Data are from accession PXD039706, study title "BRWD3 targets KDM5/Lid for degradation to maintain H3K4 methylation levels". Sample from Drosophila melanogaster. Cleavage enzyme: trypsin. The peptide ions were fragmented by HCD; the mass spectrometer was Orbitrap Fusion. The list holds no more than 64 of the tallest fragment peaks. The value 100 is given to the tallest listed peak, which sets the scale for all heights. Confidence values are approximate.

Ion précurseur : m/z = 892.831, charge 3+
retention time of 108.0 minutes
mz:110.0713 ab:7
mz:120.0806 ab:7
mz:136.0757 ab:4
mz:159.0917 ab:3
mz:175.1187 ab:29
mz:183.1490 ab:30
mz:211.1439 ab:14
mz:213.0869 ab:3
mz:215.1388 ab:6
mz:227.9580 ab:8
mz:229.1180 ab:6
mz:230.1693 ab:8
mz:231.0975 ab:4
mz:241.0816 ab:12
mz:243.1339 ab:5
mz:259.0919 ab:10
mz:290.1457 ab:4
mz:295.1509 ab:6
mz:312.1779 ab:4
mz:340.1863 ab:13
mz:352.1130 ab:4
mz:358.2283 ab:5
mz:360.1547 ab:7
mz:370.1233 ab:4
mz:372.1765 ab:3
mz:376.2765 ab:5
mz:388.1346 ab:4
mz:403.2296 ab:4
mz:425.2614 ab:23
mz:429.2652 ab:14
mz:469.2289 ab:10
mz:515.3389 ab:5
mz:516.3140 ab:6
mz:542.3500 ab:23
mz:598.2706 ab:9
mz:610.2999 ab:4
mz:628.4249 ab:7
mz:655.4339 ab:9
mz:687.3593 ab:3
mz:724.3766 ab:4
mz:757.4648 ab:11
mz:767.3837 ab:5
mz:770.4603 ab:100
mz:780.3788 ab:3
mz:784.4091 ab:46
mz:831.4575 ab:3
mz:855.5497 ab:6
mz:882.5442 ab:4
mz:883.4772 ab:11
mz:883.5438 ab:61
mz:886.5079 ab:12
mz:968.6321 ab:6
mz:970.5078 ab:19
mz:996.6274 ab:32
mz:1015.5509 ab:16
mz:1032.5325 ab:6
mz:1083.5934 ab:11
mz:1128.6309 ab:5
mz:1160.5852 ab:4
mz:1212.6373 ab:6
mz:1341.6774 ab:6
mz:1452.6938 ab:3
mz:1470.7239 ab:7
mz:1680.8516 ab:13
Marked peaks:
* 110.0713 = immonium H
* 120.0806 = immonium F
* 175.1187 = y1
* 183.1490 = int. IP-28
* 211.1439 = int. IP
* 215.1388 = int. IE-28
* 229.1180 = int. LD
* 230.1693 = intact tag
* 231.0975 = int. EE-28
* 241.0816 = int. EE-18
* 243.1339 = int. IE
* 259.0919 = int. EE
* 295.1509 = y2-17
* 312.1779 = y2
* 340.1863 = int. PIE
* 358.2283 = b1
* 360.1547 = int. PFD
* 370.1233 = int. EEE-18
* 372.1765 = int. IEE
* 388.1346 = int. EEE
* 425.2614 = y3
* 429.2652 = b2
* 469.2289 = int. PIEE
* 542.3500 = b3
* 598.2706 = int. PIEEE
* 610.2999 = int. PFDLH
* 655.4339 = b4
* 687.3593 = y5
* 767.3837 = y6-17
* 770.4603 = b5
* 784.4091 = y6
* 855.5497 = a6
* 883.4772 = y7
* 883.5438 = b6
* 968.6321 = a7
* 970.5078 = y8
* 996.6274 = b7
* 1083.5934 = y9
* 1212.6373 = y10
* 1341.6774 = y11
* 1470.7239 = y12
* 1680.8516 = y14
Best hit: (+229.16)-QALLDLIPIEEELSVPFDLHR
P(correct): 99%
Modified residues: a TMT 6/10/11-plex tag on the N-terminus | Elemental formula: C120[13C]4H199N28[15N]O36 | Theoretical neutral mass: 2675.4737 Da | Protein's organism: Drosophila melanogaster | Neutral mass: 2675.471 Da | Order not shown by the fragments: P8-I9, F17-D18